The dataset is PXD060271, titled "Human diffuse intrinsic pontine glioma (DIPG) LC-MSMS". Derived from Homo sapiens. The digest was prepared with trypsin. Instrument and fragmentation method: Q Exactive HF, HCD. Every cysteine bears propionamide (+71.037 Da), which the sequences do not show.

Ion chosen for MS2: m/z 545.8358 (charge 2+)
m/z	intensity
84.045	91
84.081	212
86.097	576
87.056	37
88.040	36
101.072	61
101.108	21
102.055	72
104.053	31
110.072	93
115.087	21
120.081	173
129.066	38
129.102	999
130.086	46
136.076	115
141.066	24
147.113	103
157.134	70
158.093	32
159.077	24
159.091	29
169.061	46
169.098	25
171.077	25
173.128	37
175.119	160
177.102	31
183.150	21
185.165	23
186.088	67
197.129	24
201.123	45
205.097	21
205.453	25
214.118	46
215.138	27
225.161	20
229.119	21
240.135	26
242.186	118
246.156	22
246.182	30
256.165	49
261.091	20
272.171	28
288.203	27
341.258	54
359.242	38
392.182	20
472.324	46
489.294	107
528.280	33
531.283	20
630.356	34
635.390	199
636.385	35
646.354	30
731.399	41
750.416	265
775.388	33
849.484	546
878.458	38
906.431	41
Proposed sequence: LKVDYLIAR
Chance of being right: 0.99
Competing matches: n/a
Chemical formula: C51H87N13O13
Calculated mass: 1089.6546 Da
Explained intensity: 47%
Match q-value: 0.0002
Species: Homo sapiens
Stretches of unproven order: none
Identified fragments:
84.045	91	n/a
84.081	212	K-NH3 immonium
86.097	576	L/I immonium
87.056	37	n/a
88.040	36	D immonium
101.072	61	n/a
101.108	21	K immonium
102.055	72	n/a
104.053	31	n/a
110.072	93	n/a
115.087	21	n/a
120.081	173	n/a
129.066	38	n/a
129.102	999	n/a
130.086	46	n/a
136.076	115	Y immonium
141.066	24	n/a
147.113	103	n/a
157.134	70	n/a
158.093	32	y1-NH3
159.077	24	n/a
159.091	29	n/a
169.061	46	n/a
169.098	25	n/a
171.077	25	n/a
173.128	37	n/a
175.119	160	y1
177.102	31	n/a
183.150	21	n/a
185.165	23	n/a
186.088	67	n/a
197.129	24	n/a
201.123	45	n/a
205.097	21	n/a
205.453	25	n/a
214.118	46	n/a
215.138	27	n/a
225.161	20	b2-NH3
229.119	21	n/a
240.135	26	n/a
242.186	118	b2
246.156	22	y2
246.182	30	n/a
256.165	49	n/a
261.091	20	n/a
272.171	28	n/a
288.203	27	n/a
341.258	54	b3
359.242	38	y3
392.182	20	DYL internal
472.324	46	y4
489.294	107	y8++
528.280	33	n/a
531.283	20	n/a
630.356	34	n/a
635.390	199	y5
636.385	35	n/a
646.354	30	n/a
731.399	41	n/a
750.416	265	y6
775.388	33	n/a
849.484	546	y7
878.458	38	n/a
906.431	41	n/a